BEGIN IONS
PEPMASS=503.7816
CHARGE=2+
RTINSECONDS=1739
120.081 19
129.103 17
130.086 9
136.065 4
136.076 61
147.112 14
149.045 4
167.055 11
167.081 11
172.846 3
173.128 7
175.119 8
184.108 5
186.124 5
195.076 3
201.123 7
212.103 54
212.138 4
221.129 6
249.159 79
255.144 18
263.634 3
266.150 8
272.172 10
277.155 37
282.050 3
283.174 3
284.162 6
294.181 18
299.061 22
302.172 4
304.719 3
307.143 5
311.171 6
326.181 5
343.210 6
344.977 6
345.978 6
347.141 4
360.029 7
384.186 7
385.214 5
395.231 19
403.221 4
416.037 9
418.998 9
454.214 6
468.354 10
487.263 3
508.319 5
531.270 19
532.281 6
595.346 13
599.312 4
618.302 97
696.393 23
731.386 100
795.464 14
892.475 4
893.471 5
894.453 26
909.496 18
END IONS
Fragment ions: y1 +K = 147.112, y2 +F = 294.181, y3 +T = 395.231, y4 +I = 508.319, y5 +S = 595.346, y6 +T = 696.393, y7 +V = 795.464, y8 +N = 909.496, b2 +PN = 212.103, b3 +V = 311.171, y1-H2O = 129.103, y1-NH3 = 130.086, y2-NH3 = 277.155, y8-NH3 = 892.475, b2-NH3 = 195.076, a2 = 184.108, a3 = 283.174, int. TSI-H2O = 284.162, int. TSI = 302.172, int. TSIT = 403.221, imm. F = 120.081, y8-NH3 M+1 = 893.471
Candidates, best first:
* PNVTSITFK (0.99)
Mods: none; Molecular formula: C46H75N11O14; Mass error: -0.8 ppm; Residues whose order the peaks leave open: none

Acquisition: The digest was prepared with trypsin. Acquisition: HCD on Q Exactive HF.